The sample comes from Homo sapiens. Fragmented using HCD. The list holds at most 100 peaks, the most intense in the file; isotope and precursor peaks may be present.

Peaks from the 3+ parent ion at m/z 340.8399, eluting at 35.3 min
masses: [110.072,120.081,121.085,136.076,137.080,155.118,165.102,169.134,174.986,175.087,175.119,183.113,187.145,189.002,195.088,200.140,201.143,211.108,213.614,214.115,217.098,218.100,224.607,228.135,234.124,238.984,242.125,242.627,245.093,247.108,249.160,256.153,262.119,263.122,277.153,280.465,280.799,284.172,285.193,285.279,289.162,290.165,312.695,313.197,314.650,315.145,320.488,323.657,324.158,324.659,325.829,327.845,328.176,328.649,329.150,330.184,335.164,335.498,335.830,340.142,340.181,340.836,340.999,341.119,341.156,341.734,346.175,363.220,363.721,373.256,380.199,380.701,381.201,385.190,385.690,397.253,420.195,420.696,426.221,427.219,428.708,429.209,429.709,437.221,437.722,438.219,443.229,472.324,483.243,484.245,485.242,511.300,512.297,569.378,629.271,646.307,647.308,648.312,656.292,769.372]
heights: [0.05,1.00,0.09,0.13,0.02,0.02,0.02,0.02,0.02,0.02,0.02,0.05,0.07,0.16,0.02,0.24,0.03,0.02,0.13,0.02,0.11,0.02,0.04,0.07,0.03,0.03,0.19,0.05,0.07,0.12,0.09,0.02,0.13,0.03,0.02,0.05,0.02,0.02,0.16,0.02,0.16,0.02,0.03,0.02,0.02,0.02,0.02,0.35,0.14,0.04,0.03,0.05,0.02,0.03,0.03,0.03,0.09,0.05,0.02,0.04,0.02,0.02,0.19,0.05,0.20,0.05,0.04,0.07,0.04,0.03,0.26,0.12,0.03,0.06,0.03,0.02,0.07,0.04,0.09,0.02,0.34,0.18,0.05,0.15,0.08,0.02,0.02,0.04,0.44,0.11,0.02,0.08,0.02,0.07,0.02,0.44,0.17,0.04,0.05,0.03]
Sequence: FNIYGHGGR (near certain)
Modified residues: none
Explained intensity: 69%
Measured neutral mass: 1019.498 Da
Order taken from the database: none
Peaks accounted for: 110.072 [Imm-H], 120.081 [Imm-F], 121.085 [Imm-F iso1], 136.076 [Imm-Y], 137.080 [Imm-Y iso1], 175.119 [y1], 195.088 [internal-GH], 200.140 [internal-NI-CO], 201.143 [internal-NI-CO iso1], 213.614 [y4 2+], 214.115 [y4 2+ iso1], 228.135 [internal-NI], 234.124 [a2], 242.125 [y5 2+], 242.627 [y5 2+ iso1], 245.093 [b2-NH3], 249.160 [internal-IY-CO], 262.119 [b2], 263.122 [b2 iso1], 277.153 [internal-IY], 289.162 [y3], 290.165 [y3 iso1], 315.145 [y6-NH3 2+], 323.657 [y6 2+], 324.158 [y6 2+ iso1], 324.659 [y6 2+ iso2], 335.164 [parent-NH3 3+], 335.498 [parent-NH3 3+ iso1], 335.830 [parent-NH3 3+ iso2], 340.836 [parent 3+], 380.199 [y7 2+], 380.701 [y7 2+ iso1], 381.201 [y7 2+ iso2], 426.221 [y4], 428.708 [y8-NH3 2+], 429.209 [y8-NH3 2+ iso1], 429.709 [y8-NH3 2+ iso2], 437.221 [y8 2+], 437.722 [y8 2+ iso1], 483.243 [y5], 484.245 [y5 iso1], 646.307 [y6], 647.308 [y6 iso1], 648.312 [y6 iso2]